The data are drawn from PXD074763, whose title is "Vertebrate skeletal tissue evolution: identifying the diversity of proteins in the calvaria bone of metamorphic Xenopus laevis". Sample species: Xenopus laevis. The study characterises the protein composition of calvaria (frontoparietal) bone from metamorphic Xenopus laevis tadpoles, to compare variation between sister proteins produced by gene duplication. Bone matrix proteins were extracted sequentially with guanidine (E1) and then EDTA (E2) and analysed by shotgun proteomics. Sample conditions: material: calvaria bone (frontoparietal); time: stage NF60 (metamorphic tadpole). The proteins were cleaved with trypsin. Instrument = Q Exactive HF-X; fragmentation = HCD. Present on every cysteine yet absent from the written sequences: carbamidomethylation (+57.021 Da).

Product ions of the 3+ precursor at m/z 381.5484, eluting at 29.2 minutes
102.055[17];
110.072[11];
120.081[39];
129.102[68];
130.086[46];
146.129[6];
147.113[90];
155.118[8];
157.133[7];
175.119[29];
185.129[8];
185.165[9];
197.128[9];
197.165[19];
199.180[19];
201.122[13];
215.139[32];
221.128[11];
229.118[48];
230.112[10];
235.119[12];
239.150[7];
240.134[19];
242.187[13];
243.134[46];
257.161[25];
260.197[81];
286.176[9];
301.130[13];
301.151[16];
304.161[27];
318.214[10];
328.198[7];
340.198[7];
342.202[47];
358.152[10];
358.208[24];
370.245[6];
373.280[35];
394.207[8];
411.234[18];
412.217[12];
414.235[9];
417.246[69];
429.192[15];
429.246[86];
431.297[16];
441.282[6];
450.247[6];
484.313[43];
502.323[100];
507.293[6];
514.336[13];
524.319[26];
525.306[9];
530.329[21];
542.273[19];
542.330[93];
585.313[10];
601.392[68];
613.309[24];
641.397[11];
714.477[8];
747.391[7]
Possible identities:
1) YHGALAILER (confidence 99%)
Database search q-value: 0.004; Precursor neutral mass: 1141.623 Da; Order not shown by the fragments: Y1-H2
Peak assignments:
417.246 → y3
175.119 → y1
304.161 → y2
613.309 → b6
530.329 → y4
542.273 → b5
411.234 → b8-18(2+)
102.055 → E immonium
429.192 → b4
301.130 → b2
110.072 → H immonium
358.152 → b3
585.313 → a6